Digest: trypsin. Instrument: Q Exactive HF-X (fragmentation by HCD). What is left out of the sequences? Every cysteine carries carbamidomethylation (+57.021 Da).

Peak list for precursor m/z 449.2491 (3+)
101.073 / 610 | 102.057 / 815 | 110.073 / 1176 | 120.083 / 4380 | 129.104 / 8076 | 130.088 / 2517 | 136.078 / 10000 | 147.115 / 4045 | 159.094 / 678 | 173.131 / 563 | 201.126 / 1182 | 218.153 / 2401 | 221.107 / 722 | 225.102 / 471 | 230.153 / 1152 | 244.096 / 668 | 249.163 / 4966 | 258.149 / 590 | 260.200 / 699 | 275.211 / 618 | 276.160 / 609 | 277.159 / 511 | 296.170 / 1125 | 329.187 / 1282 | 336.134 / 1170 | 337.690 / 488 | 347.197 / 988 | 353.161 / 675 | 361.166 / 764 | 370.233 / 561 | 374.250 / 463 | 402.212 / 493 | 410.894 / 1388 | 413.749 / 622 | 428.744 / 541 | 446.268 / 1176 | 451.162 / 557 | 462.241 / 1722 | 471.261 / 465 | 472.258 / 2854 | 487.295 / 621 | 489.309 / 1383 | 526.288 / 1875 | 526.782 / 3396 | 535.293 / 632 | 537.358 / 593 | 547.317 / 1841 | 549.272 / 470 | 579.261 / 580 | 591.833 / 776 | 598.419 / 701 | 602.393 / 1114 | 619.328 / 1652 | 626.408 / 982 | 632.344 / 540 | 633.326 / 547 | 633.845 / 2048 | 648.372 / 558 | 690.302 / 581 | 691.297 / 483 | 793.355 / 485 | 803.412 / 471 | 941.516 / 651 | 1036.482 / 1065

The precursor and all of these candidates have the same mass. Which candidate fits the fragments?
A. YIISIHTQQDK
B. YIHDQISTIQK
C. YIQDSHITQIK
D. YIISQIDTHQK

Which one? C, YIQDSHITQIK. Compare the matched b and y ions: 4 for A, 5 for B, 11 for C and 4 for D.

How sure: 99%
Annotated peaks:
m/z 101.073: imm. Q
m/z 110.073: imm. H
m/z 129.104: y(1)-H2O
m/z 130.088: y(1)-NH3
m/z 136.078: imm. Y
m/z 147.115: y(1)
m/z 249.163: a(2)
m/z 260.200: y(2)
m/z 277.159: b(2)
m/z 370.233: y(6)²⁺
m/z 413.749: y(7)²⁺
m/z 471.261: y(8)²⁺
m/z 489.309: y(4)
m/z 526.288: y(9)-H2O²⁺
m/z 526.782: y(9)-NH3²⁺
m/z 535.293: y(9)²⁺
m/z 591.833: y(10)²⁺
m/z 602.393: y(5)
m/z 941.516: y(8)